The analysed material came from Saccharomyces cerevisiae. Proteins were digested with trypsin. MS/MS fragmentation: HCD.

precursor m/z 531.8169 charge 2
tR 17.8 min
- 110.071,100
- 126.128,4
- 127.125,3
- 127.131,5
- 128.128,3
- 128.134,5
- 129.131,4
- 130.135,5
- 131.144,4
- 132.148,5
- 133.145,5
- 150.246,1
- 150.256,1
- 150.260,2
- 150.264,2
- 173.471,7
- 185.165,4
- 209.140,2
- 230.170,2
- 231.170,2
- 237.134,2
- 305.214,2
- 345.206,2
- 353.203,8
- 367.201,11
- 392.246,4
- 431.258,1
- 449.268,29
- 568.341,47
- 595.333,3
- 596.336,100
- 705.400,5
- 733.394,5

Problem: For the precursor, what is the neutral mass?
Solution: In daltons, 1061.619, from (m/z − 1.00728) × 2.

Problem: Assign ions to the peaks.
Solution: 231.170 is y2 +IV, 392.246 is b1 +[iTRAQ8plex]-S, 449.268 is b2 +G, 596.336 is b3 +F, 733.394 is b4 +H, 367.201 is b4(2+), 431.258 is b2-18, 568.341 is a3, 705.400 is a4, 209.140 is int. HV-28, 237.134 is int. HV, 110.071 is imm H, 305.214 is cleaved tag

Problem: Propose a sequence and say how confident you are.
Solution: [iTRAQ8plex]-SGFHVIV
Probability: 0.95

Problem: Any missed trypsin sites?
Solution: The peptide contains none.

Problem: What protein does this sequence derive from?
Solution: Uncharacterized peptidase YFR006W (YFR006W, P43590), residues 529 to 535.

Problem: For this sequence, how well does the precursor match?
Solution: The theoretical m/z is 531.8161, which gives an error of +1.5 ppm.